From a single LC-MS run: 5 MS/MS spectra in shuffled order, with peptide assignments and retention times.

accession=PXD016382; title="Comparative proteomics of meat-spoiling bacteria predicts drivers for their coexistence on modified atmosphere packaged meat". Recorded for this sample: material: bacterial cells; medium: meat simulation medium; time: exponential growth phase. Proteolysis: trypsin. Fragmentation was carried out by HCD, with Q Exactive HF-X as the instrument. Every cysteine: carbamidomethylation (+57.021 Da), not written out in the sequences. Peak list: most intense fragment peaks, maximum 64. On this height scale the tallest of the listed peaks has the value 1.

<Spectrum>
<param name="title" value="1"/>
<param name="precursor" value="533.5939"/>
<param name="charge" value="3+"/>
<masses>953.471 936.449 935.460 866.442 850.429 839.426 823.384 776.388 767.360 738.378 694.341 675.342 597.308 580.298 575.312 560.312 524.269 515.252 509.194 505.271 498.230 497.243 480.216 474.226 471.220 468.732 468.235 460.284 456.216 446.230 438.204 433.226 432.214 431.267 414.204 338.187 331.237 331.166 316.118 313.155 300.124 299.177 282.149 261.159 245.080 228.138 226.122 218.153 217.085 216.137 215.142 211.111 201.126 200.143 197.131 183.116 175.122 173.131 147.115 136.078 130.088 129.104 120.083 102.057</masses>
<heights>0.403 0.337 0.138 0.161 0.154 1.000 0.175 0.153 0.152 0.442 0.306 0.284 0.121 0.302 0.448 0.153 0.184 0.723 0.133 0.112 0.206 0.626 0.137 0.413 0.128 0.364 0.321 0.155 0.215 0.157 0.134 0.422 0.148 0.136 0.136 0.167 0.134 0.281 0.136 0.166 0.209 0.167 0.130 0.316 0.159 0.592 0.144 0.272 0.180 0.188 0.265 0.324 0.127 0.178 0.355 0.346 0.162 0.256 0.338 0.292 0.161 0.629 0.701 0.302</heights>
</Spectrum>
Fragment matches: Imm-E = 102.057, Imm-F = 120.083, y1-H2O = 129.104, y1-NH3 = 130.088, y1 = 147.115, y4 2+ = 216.137, y2 = 261.159, internal-DEA = 316.118, internal-EAVN = 414.204, y4 = 431.267, b3 = 433.226, y5 = 560.312, b4 = 580.298, y6 = 675.342, b5 = 694.341, y7 = 776.388, b6 = 823.384
ID: REFFNETDEAVNK (99%)
Recorded at 36.5 min

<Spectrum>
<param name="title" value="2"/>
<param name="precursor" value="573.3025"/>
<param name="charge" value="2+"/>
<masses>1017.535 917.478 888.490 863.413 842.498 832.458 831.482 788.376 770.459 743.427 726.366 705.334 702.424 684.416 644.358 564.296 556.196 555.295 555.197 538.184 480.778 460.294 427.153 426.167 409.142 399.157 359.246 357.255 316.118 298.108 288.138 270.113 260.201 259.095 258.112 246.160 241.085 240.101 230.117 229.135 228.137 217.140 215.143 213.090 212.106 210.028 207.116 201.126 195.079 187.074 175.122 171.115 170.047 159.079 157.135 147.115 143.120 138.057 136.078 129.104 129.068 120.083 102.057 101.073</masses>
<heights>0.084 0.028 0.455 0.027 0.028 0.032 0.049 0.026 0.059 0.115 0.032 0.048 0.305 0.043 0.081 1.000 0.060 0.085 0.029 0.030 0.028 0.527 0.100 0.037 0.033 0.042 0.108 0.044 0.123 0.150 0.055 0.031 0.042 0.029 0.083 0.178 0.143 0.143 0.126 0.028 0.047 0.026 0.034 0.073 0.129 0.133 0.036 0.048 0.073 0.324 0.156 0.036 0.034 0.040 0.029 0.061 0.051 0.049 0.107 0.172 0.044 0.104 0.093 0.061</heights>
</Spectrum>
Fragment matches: a1 = 101.073, Imm-E = 102.057, internal-EG-CO = 159.079, y1 = 175.122, internal-EG = 187.074, internal-IT = 215.143, y2-NH3 = 229.135, a2 = 230.117, b2-H2O = 240.101, b2-NH3 = 241.085, y2 = 246.160, b2 = 258.112, internal-EE = 259.095, b3-NH3 = 298.108, internal-EGE = 316.118, y3 = 359.246, b4-H2O = 426.167, b4-NH3 = 427.153, y4 = 460.294, b5-NH3 = 556.196, precursor-H2O 2+ = 564.296, y6-H2O = 684.416, y6 = 702.424, y8 = 888.490, y9 = 1017.535
ID: QEGEEITIAR (99%)
Recorded at 36.2 min

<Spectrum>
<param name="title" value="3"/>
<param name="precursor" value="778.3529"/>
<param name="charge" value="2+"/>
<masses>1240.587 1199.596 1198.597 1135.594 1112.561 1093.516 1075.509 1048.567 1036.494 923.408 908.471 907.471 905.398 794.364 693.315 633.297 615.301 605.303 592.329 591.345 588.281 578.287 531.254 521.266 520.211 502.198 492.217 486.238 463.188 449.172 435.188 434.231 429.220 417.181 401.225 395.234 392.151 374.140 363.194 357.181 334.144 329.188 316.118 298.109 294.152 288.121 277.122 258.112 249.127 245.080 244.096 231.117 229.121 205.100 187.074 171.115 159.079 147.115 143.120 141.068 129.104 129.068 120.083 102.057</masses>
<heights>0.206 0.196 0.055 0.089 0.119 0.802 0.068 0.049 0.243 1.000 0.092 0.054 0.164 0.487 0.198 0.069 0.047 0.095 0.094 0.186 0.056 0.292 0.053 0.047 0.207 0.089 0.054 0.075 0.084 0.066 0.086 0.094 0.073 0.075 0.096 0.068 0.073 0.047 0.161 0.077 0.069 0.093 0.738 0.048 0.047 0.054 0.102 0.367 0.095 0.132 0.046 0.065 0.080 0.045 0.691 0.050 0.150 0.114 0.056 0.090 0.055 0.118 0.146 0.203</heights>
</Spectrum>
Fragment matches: Imm-E = 102.057, Imm-F = 120.083, y1-H2O = 129.104, internal-GI-CO = 143.120, y1 = 147.115, a2 = 159.079, internal-GI = 171.115, b2 = 187.074, internal-FG = 205.100, internal-DE = 245.080, internal-EF-CO = 249.127, internal-EF = 277.122, a3 = 288.121, b3-H2O = 298.109, b3 = 316.118, internal-EFG = 334.144, y3 = 363.194, internal-DEF-H2O = 374.140, internal-DEF = 392.151, y4 = 434.231, internal-DEFG = 449.172, b4 = 463.188, a5 = 492.217, b5-H2O = 502.198, b5 = 520.211, y5 = 521.266, y6 = 578.287, a6 = 605.303, b6 = 633.297, y7 = 693.315, y8 = 794.364, y9-H2O = 905.398, y9 = 923.408, y10 = 1036.494, y11-H2O = 1075.509, y11 = 1093.516, y12 = 1240.587
ID: ADEFGIETDGSASEK (99%)
Probable second peptide in the scan: AGEVSGFTTNPSLM[Oxidation]K, charge 2, m/z 777.89; its peaks: b2 = 129.068, b3 = 258.112, y2 = 294.152, b4 = 357.181, y8 = 907.471, y11 = 1198.597
Recorded at 40.5 min

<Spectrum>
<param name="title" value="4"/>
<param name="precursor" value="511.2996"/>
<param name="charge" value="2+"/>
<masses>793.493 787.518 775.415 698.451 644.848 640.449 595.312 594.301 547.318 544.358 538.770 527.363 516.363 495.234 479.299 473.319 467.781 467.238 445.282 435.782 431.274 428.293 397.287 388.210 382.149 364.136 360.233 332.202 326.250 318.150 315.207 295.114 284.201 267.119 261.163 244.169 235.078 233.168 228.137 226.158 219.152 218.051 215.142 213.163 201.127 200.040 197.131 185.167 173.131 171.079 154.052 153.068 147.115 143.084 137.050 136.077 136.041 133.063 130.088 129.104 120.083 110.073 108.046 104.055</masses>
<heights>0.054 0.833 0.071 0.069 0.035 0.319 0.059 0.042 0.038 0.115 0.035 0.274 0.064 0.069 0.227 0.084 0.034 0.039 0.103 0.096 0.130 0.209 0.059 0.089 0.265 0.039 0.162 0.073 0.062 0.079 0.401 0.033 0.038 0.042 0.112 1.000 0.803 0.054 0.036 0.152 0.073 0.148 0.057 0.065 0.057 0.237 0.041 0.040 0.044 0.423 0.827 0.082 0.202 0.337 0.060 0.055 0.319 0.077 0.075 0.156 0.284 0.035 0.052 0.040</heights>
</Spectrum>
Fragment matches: Imm-M = 104.055, Imm-F = 120.083, y1-H2O = 129.104, y1-NH3 = 130.088, y1 = 147.115, b2-CH4SO = 171.079, internal-LV-CO = 185.167, internal-LV = 213.163, y2-H2O = 226.158, internal-FL-CO = 233.168, b2 = 235.078, y2 = 244.169, internal-FL = 261.163, internal-M[Oxidation]F-CO = 267.119, internal-VLA = 284.201, internal-M[Oxidation]F = 295.114, y3 = 315.207, b3-CH4SO = 318.150, internal-LVL = 326.250, internal-FLV = 360.233, b3-H2O = 364.136, b3 = 382.149, internal-LVLA = 397.287, y4 = 428.293, y8-CH4SO 2+ = 435.782, a4 = 467.238, y8 2+ = 467.781, internal-FLVL = 473.319, precursor-CH4SO 2+ = 479.299, b4 = 495.234, y5 = 527.363, b5 = 594.301, y6 = 640.449, y7 = 787.518
ID: SM[Oxidation]FLVLAPK (99%)
Recorded at 49.8 min

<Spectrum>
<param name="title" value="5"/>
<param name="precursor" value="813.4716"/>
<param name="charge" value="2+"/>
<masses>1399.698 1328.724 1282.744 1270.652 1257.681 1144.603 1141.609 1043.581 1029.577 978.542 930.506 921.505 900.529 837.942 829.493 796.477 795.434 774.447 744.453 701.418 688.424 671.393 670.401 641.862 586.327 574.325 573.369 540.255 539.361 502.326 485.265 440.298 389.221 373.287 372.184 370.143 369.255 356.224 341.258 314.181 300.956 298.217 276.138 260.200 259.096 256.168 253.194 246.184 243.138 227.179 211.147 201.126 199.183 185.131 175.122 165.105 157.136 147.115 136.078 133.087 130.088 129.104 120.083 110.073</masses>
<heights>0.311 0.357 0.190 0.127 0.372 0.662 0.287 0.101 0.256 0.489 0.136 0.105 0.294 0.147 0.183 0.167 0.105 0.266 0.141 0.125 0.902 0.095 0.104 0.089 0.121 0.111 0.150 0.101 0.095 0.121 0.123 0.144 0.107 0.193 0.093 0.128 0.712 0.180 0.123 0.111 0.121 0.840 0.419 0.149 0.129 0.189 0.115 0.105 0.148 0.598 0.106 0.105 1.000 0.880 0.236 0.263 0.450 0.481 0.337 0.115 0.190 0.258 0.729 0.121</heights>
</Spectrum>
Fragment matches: y1-H2O = 129.104, y1-NH3 = 130.088, y1 = 147.115, a2 = 157.136, b2 = 185.131, y2 = 260.200, b3 = 298.217, a4 = 341.258, internal-ELL = 356.224, b4 = 369.255, y3 = 373.287, y4 = 502.326, y5 = 573.369, y7 = 829.493, y8 = 900.529, y9 = 1029.577, y10 = 1144.603, y11 = 1257.681, y12 = 1328.724
ID: ALIALDEAQQAELLK (99%)
Recorded at 55.8 min